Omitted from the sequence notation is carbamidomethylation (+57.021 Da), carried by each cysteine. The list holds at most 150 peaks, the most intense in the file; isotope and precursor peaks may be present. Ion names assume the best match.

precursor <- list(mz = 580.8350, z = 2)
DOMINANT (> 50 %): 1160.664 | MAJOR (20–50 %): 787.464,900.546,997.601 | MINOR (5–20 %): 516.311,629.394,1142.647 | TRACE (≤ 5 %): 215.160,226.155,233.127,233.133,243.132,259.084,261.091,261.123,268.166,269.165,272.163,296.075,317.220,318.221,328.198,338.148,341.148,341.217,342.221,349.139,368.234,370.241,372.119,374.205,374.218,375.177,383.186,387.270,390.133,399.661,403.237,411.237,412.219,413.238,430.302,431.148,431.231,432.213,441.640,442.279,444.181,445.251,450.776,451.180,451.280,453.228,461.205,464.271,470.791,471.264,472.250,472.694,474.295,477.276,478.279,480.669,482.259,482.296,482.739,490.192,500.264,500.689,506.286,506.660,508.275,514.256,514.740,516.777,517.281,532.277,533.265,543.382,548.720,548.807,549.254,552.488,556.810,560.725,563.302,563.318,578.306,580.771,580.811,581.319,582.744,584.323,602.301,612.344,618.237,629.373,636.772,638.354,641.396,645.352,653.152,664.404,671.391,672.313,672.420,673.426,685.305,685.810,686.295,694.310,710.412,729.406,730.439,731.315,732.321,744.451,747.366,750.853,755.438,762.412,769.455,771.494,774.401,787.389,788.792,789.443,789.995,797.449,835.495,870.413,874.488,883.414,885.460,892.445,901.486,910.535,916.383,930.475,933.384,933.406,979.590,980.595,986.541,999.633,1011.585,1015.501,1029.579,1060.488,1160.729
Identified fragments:
p	1160.664
y9	997.601
y7	787.464
y8	900.546
y4	516.311
y5	629.394
y6	730.439
a2	233.127
y9-18	979.590
b2	261.123
b3	374.205
y9-18 M+1	980.595
y3	387.270
y7-18	769.455
b4	431.231
b9	986.541
y8(2+)	450.776
b6	645.352
y8(2+) M+1	451.280
int. PIG	268.166
b7	774.401
b5	532.277
int. PIGTL	482.296
int. LE	243.132
y3-17	370.241
Ranking:
1. YPIGTLEVIR - firm
Mods: none
Formula: C54H89N13O15
Calculated monoisotopic mass: 1159.6601 Da
Bond coverage: 8 of 9
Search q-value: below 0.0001
Protein: Peptidase M16 domain protein (Amuc_0576, B2UPD6)
Location: 175-184
Protein's organism: Akkermansia muciniphila
Precursor neutral mass: 1159.655 Da
Residues the ladder does not order: V8-I9
Looks chimeric with: MEEVEIIGIK (2+, m/z 580.81): b2 261.091, b3 390.133, y4 430.302, y5 543.382, b5 618.237, y7 771.494, y9 1029.579

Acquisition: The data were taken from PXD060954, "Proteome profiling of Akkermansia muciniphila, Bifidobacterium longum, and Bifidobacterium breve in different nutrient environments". The sample was taken from Akkermansia muciniphila ATCC BAA-835. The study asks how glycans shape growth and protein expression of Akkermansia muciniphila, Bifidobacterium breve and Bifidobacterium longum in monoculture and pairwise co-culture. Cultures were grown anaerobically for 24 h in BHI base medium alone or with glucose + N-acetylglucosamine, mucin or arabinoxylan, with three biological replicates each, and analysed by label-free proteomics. Sample conditions: strain: ATCC BAA-835; treatment: monoculture; medium: BHI base medium; material: cell pellet; time: 24 h. The enzyme used for digestion was trypsin. The instrument used was timsTOF Pro.